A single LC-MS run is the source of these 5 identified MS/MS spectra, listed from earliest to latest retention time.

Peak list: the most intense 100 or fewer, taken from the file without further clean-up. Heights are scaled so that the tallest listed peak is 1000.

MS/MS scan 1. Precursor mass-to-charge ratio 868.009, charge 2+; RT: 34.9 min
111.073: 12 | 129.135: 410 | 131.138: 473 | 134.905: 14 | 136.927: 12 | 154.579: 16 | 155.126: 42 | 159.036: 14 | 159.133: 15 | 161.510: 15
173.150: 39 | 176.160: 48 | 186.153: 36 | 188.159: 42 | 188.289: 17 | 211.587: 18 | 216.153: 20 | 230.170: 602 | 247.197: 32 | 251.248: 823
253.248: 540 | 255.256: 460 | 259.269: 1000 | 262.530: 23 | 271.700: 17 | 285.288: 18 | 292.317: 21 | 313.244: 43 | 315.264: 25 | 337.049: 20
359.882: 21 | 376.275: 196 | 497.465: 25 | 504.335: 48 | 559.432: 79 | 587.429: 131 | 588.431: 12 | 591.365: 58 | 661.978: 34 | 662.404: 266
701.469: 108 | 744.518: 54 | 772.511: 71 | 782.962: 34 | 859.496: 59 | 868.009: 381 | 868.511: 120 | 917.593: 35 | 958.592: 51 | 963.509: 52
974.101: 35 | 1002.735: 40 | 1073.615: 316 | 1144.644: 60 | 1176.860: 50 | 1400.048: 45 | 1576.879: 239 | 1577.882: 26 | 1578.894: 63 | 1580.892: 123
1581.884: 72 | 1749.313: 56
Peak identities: 376.275 y1 +K[TMT6plex]; 504.335 y2 +Q; 591.365 y3 +S; 662.404 y4 +A; 963.509 y6 +WD; 587.429 b1 +[TMT6plex]-K[TMT6plex]; 701.469 b2 +N; 772.511 b3 +A; 958.592 b4 +W; 1073.615 b5 +D; 1144.644 b6 +A; 559.432 a1; 744.518 a3; 859.496 precursor-NH3++; 868.009 precursor++; 230.170 intact tag; 129.135 tag reporter; 131.138 tag reporter; 588.431 b1 isotope; 868.511 precursor++ isotope
Suggested sequence: [TMT6plex]-K[TMT6plex]NAWDASQK[TMT6plex], 99%
Modifications: a TMT 6/10/11-plex tag on the N-terminus, a TMT 6/10/11-plex tag on K1 and a TMT 6/10/11-plex tag on K9; Theoretical neutral mass: 1734.0033 Da; Bond coverage: 8 of 8; Protein's organism: Pisum sativum; Residues the ladder does not order: none

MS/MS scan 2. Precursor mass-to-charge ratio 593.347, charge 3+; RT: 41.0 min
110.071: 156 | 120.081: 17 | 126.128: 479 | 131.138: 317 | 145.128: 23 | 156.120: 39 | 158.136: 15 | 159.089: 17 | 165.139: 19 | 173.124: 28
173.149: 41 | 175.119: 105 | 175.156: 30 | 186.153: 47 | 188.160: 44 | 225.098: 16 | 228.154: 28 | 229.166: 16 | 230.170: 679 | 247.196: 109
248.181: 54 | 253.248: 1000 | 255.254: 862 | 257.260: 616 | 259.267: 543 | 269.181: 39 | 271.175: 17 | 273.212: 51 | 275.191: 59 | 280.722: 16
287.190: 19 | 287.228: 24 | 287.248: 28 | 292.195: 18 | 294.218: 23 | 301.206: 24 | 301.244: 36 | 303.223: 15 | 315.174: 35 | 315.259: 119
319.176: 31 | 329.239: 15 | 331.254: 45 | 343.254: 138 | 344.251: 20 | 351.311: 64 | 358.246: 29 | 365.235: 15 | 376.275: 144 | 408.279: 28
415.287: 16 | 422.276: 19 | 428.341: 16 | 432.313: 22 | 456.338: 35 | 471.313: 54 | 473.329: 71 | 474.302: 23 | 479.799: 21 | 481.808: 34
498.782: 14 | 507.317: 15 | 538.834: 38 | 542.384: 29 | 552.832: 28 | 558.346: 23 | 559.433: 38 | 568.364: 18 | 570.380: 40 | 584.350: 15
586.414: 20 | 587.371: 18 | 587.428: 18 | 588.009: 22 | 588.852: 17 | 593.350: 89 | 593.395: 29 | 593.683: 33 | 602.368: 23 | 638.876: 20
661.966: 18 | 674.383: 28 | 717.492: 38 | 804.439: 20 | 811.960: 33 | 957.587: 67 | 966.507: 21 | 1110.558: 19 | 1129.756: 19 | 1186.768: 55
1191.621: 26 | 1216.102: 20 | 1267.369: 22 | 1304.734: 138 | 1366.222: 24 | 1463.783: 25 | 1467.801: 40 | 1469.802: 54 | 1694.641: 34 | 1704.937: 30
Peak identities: 175.119 y1 +R; 474.302 y4 +SVL; 674.383 y6 +AE; 1191.621 y10; 587.428 b1 +[TMT6plex]-K[TMT6plex]; 294.218 b1++; 358.246 b2++ +Q; 422.276 b3++ +Q; 957.587 b4 +N; 552.832 b5++ +F; 1304.734 b7 +AE; 271.175 y2-NH3; 559.433 a1; 593.350 precursor+++; 120.081 F immonium; 230.170 intact tag; 126.128 tag reporter; 131.138 tag reporter; 593.683 precursor+++ isotope
Suggested sequence: [TMT6plex]-K[TMT6plex]QQNFAESVLR, 90%
Modifications: a TMT 6/10/11-plex tag on the N-terminus and a TMT 6/10/11-plex tag on K1; Theoretical neutral mass: 1777.0252 Da; Bond coverage: 7 of 10; Protein's organism: Pisum sativum; Residues the ladder does not order: A6-E7, S8-L10

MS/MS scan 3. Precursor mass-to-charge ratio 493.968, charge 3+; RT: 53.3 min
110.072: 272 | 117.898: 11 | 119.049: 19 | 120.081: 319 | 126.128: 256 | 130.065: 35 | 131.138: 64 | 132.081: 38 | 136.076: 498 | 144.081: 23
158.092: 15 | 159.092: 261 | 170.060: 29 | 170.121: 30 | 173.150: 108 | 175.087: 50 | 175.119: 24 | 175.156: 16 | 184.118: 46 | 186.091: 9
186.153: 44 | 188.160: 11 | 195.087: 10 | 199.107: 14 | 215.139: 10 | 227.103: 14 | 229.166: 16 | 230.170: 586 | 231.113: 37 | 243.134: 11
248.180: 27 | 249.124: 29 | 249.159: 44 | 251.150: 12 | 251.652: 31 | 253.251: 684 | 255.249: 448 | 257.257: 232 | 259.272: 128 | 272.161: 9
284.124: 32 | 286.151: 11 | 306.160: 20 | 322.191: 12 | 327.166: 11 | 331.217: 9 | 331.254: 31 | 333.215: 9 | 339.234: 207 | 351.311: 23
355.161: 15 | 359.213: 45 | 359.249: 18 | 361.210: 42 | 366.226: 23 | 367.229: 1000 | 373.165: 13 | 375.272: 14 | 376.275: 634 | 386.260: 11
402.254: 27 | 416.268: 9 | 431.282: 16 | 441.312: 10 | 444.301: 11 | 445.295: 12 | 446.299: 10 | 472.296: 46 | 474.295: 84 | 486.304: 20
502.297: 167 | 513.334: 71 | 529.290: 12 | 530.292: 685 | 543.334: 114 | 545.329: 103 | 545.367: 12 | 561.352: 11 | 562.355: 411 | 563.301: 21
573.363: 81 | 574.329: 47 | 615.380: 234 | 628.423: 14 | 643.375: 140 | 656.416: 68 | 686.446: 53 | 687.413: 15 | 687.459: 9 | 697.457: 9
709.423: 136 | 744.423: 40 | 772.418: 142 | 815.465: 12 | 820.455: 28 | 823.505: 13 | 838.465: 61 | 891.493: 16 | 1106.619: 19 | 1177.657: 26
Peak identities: 175.119 y1 +R; 574.329 y6; 687.413 y7 +L; 359.213 b1 +[TMT6plex]-E; 472.296 b2 +I; 543.334 b3 +A; 656.416 b4 +L; 158.092 y1-NH3; 286.151 y3-NH3; 331.217 a1; 444.301 a2; 628.423 a4; 110.072 H immonium; 230.170 intact tag; 126.128 tag reporter; 131.138 tag reporter
Suggested sequence: [TMT6plex]-EIALHLASLGAR, 90%
Modifications: a TMT 6/10/11-plex tag on the N-terminus; Theoretical neutral mass: 1478.8772 Da; Bond coverage: 7 of 11; Protein's organism: Pisum sativum; Residues the ladder does not order: A7-A11
Probable co-eluting peptide: [TMT6plex]-HYIEFWK[TMT6plex] (3+), giving 376.275 y1; 530.292 b2; 562.355 y2; 643.375 b3; 709.423 y3; 772.418 b4; 838.465 y4

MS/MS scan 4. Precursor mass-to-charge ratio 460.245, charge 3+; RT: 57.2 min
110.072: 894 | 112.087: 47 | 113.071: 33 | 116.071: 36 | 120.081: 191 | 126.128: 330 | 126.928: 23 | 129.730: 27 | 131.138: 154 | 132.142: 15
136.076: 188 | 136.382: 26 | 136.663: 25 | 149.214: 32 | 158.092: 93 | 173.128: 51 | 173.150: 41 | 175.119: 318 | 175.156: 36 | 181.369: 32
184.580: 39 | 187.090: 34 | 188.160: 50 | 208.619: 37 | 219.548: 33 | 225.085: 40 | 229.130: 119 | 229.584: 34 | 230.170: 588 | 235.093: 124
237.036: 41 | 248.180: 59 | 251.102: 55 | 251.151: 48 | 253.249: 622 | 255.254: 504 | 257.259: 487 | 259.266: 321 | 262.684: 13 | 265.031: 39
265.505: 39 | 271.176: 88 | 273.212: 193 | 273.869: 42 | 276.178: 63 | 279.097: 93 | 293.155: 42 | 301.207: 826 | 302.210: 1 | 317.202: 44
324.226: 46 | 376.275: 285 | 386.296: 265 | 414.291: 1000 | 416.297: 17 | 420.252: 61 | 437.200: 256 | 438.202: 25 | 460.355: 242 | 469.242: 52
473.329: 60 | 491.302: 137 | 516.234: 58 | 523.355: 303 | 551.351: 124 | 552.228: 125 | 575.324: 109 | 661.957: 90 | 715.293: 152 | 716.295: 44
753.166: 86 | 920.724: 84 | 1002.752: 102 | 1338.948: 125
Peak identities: 175.119 y1 +R; 437.200 y3 +C[+45.9877]L; 552.228 y4 +D; 715.293 y5 +Y; 301.207 b1 +[+229.1629]-A; 414.291 b2 +L; 551.351 b3 +H; 276.178 b3++; 158.092 y1-NH3; 271.176 y2-NH3; 273.212 a1; 386.296 a2; 523.355 a3; 237.036 internal DC[+45.9877]-CO; 251.102 internal YD-CO; 251.151 internal LH; 265.031 internal DC[+45.9877]; 279.097 internal YD; 110.072 H immonium; 112.087 R-NH3 immonium; 136.076 Y immonium; 230.170 intact tag; 126.128 tag reporter; 131.138 tag reporter; 132.142 tag reporter isotope; 302.210 b1 isotope; 438.202 y3 isotope; 716.295 y5 isotope
Suggested sequence: [+229.1629]-ALHLYDC[+45.9877]LR, 90%
Protein's organism: Pisum sativum

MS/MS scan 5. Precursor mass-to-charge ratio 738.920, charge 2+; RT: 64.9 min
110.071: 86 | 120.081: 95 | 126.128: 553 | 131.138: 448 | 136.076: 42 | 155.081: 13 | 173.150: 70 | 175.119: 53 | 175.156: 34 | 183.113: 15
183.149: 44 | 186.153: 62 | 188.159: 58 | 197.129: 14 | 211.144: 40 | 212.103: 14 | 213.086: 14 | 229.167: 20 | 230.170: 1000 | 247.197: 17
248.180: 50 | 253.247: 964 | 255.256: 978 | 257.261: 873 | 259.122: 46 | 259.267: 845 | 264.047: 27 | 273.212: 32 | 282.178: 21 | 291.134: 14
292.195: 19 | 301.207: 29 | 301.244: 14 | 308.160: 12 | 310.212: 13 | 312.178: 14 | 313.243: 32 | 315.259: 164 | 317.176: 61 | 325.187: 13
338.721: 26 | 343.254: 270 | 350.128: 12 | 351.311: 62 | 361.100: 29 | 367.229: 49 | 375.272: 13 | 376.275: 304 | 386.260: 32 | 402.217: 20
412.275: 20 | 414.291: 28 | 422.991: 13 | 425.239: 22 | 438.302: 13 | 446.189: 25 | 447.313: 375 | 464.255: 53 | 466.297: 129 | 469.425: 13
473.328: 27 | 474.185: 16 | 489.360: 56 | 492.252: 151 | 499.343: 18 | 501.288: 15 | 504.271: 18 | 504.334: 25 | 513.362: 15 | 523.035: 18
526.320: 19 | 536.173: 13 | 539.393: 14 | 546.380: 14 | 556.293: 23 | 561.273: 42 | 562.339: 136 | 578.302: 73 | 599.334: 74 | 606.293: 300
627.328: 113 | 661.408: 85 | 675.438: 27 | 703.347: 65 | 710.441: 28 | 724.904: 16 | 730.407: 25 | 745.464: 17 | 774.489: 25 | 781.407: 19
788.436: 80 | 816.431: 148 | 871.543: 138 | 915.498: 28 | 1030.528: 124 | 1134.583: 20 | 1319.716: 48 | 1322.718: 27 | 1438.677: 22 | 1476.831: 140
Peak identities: 376.275 y1 +K[+229.1629]; 447.313 y2 +A; 562.339 y3 +D; 661.408 y4 +V; 774.489 y5 +L; 871.543 y6 +P; 1134.583 y8 +C[+45.9877]N; 343.254 b1 +[+229.1629]-L; 492.252 b2 +C[+45.9877]; 606.293 b3 +N; 703.347 b4 +P; 816.431 b5 +L; 915.498 b6 +V; 1030.528 b7 +D; 315.259 a1; 464.255 a2; 578.302 a3; 788.436 a5; 730.407 precursor-NH3++; 1476.831 precursor; 310.212 internal PLV; 325.187 internal NPL; 361.100 internal C[+45.9877]NP; 425.239 internal PLVD; 474.185 internal C[+45.9877]NPL; 230.170 intact tag; 126.128 tag reporter; 131.138 tag reporter
Suggested sequence: [+229.1629]-LC[+45.9877]NPLVDAK[+229.1629], 90%
Protein's organism: Pisum sativum
Probable co-eluting peptide: [TMT6plex]-DGPGAPGGQSWTAQWLK[TMT6plex] (3+), giving 402.217 b2; 489.360 y2; 556.293 b4; 627.328 b5; 675.438 y3; 781.407 b7

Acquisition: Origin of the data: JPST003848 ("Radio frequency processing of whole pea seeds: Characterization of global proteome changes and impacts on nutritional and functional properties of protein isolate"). Taxon: Lathyrus oleraceus subsp. oleraceus. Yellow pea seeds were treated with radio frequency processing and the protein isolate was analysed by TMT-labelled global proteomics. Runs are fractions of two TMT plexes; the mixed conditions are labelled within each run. Recorded for this sample: material: seed protein isolate. Proteolysis was carried out with trypsin. Mass spectrometer: Q Exactive.